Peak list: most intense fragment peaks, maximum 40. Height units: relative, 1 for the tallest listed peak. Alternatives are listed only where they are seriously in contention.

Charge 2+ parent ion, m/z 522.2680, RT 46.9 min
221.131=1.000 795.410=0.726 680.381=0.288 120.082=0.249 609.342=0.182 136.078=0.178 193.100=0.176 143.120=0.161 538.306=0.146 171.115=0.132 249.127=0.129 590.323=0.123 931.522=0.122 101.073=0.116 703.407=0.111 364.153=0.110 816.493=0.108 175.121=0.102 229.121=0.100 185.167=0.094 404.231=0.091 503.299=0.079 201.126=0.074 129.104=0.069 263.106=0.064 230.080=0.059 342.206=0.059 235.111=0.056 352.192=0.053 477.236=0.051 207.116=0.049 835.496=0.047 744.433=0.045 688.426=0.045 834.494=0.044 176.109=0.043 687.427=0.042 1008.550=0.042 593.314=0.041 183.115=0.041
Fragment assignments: 175.121 [y_1]; 538.306 [y_4]; 609.342 [y_5]; 680.381 [y_6]; 795.410 [y_7]; 249.127 [b_2]; 364.153 [b_3]; 221.131 [a_2]; 235.111 [int. FD-CO]; 263.106 [int. FD]; 120.082 [Imm-F]; 136.078 [Imm-Y]
Candidate: TFDAASYLR
Probability: 99%
Intensity explained: 59%
Bond coverage: 5 of 8
Neutral mass: 1042.521 Da
Order taken from the database: T1-F2, S6-L8
Probable second peptide in the scan: IDILLNSEK (2+), giving 229.121 [b_2]; 342.206 [b_3]; 477.236 [y_4]; 590.323 [y_5]; 703.407 [y_6]; 816.493 [y_7]; 931.522 [y_8]

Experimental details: The protease here was trypsin. Peptides were fragmented with HCD and the spectra were recorded on Q Exactive HF-X.